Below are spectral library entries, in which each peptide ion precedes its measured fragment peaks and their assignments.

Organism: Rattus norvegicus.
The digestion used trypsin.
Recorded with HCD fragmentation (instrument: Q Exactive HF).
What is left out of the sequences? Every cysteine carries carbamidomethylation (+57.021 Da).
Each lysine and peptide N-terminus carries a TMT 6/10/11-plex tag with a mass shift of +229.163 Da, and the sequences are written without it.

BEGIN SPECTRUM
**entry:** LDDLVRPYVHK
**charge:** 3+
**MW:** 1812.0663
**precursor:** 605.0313
| mass/charge | norm. int. [%] | Ion |
| :--- | :--- | :--- |
| 110.072 | 65 | imm(H) |
| 112.087 | 11 | imm(R-NH3) |
| 115.087 | 10 |  |
| 136.076 | 10 | imm(Y) |
| 175.119 | 10 |  |
| 216.679 | 13 |  |
| 216.712 | 65 |  |
| 216.745 | 15 |  |
| 216.770 | 9 |  |
| 230.171 | 100 | whole tag |
| 248.181 | 15 |  |
| 257.172 | 12 | y2^2 |
| 304.285 | 14 |  |
| 304.318 | 10 |  |
| 315.259 | 14 | a1 |
| 343.255 | 28 | b1 |
| 376.276 | 67 | y1 |
| 436.766 | 10 | y5^2 |
| 457.296 | 10 |  |
| 458.285 | 24 | b2 |
| 471.284 | 45 | b6^2 |
| 472.818 | 9 |  |
| 513.335 | 37 | y2 |
| 542.352 | 9 |  |
| 573.311 | 69 | b3 |
| 599.357 | 38 | parent-NH3^3 |
| 612.406 | 14 | y3 |
| 620.890 | 74 | y8^2 |
| 678.405 | 32 | y9^2 |
| 686.397 | 20 | b4 |
| 728.414 | 13 |  |
| 735.912 | 13 | y10^2 |
| 785.452 | 15 | b5 |
| 792.458 | 23 |  |
| 802.489 | 8 |  |
| 827.970 | 35 |  |
| 828.473 | 71 |  |
| 829.481 | 71 |  |
| 872.522 | 51 | y5 |
| 944.638 | 12 |  |
END SPECTRUM
Estimated confidence: 99%

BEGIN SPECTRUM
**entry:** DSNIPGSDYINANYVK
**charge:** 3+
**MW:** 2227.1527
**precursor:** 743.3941
| mass/charge | norm. int. [%] | Ion |
| :--- | :--- | :--- |
| 136.076 | 45 | imm(Y) |
| 155.082 | 2 | int PG |
| 158.093 | 4 | int NA-CO |
| 186.087 | 8 | int NA |
| 228.135 | 4 | int NI |
| 230.171 | 9 | whole tag |
| 242.115 | 3 | int PGS |
| 249.160 | 3 |  |
| 250.119 | 3 | int NY-CO |
| 278.115 | 3 | int NY |
| 300.131 | 4 | int NAN |
| 304.292 | 3 |  |
| 339.131 | 8 |  |
| 357.141 | 33 | int PGSD |
| 376.276 | 51 | y1 |
| 475.345 | 52 | y2 |
| 492.211 | 10 |  |
| 520.205 | 7 | int PGSDY |
| 546.273 | 25 | b3 |
| 631.363 | 21 | a4 |
| 633.288 | 3 | int PGSDYI |
| 638.409 | 23 | y3 |
| 658.349 | 4 |  |
| 659.358 | 100 | b4 |
| 735.424 | 6 | y4-NH3 |
| 738.861 | 6 |  |
| 747.329 | 5 |  |
| 752.454 | 30 | y4 |
| 763.424 | 3 |  |
| 806.464 | 2 | y5-NH3 |
| 818.369 | 4 |  |
| 823.489 | 13 | y5 |
| 900.457 | 4 | b7 |
| 903.472 | 3 |  |
| 920.506 | 10 | y6-NH3 |
| 937.532 | 24 | y6 |
| 1015.492 | 37 | b8 |
| 1050.614 | 4 | y7 |
| 1178.555 | 23 | b9 |
| 1291.640 | 5 | b10 |
END SPECTRUM
Estimated confidence: 99%

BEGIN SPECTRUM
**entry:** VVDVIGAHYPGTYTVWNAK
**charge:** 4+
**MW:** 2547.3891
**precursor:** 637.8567
| mass/charge | norm. int. [%] | Ion |
| :--- | :--- | :--- |
| 110.072 | 7 | imm(H) |
| 120.081 | 5 |  |
| 136.076 | 7 | imm(Y) |
| 159.092 | 13 | imm(W) |
| 175.119 | 5 |  |
| 183.150 | 2 |  |
| 230.171 | 7 | whole tag |
| 304.310 | 3 |  |
| 315.261 | 3 |  |
| 343.256 | 5 |  |
| 376.276 | 14 | y1 |
| 400.267 | 2 |  |
| 447.314 | 9 | y2 |
| 510.808 | 3 | b8^2 |
| 515.305 | 4 |  |
| 543.341 | 2 | b3 |
| 554.792 | 3 |  |
| 560.402 | 2 |  |
| 561.355 | 11 | y3 |
| 571.366 | 8 |  |
| 589.391 | 3 |  |
| 592.342 | 5 | b9^2 |
| 605.390 | 3 |  |
| 605.891 | 100 |  |
| 628.387 | 6 |  |
| 640.416 | 4 |  |
| 642.402 | 3 | b4 |
| 673.374 | 4 |  |
| 704.414 | 5 |  |
| 730.417 | 2 | y4-NH3 |
| 741.477 | 2 |  |
| 747.440 | 5 | y4 |
| 799.529 | 4 |  |
| 842.953 | 4 | b14-H2O^2 |
| 854.559 | 3 |  |
| 868.525 | 3 |  |
| 883.547 | 3 | b7 |
| 901.486 | 3 | b15^2 |
| 1020.607 | 3 | b8 |
| 1183.668 | 3 | b9 |
END SPECTRUM
Estimated confidence: 99%

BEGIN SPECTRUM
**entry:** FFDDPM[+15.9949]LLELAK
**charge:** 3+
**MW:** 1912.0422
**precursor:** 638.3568
| mass/charge | norm. int. [%] | Ion |
| :--- | :--- | :--- |
| 101.061 | 4 |  |
| 133.087 | 37 |  |
| 136.076 | 37 |  |
| 145.086 | 4 |  |
| 173.129 | 5 |  |
| 177.113 | 14 |  |
| 197.129 | 6 |  |
| 215.139 | 9 |  |
| 230.171 | 9 | whole tag |
| 245.096 | 8 |  |
| 304.287 | 4 |  |
| 360.192 | 23 |  |
| 376.277 | 53 | y1 |
| 378.202 | 5 |  |
| 388.188 | 27 |  |
| 426.212 | 14 |  |
| 447.315 | 31 | y2 |
| 462.307 | 4 |  |
| 463.309 | 72 |  |
| 473.279 | 7 |  |
| 499.729 | 10 |  |
| 501.267 | 10 |  |
| 560.399 | 18 | y3 |
| 575.387 | 6 |  |
| 576.393 | 100 |  |
| 584.310 | 66 |  |
| 602.320 | 17 |  |
| 613.341 | 4 |  |
| 675.462 | 37 |  |
| 683.378 | 21 |  |
| 689.444 | 19 | y4 |
| 754.365 | 30 | b4 |
| 776.510 | 30 |  |
| 802.519 | 8 | y5 |
| 907.516 | 4 |  |
| 995.553 | 6 |  |
| 998.451 | 19 | b6 |
| 1039.587 | 5 |  |
| 1083.602 | 7 |  |
| 1111.527 | 5 | b7 |
END SPECTRUM
Estimated confidence: 99%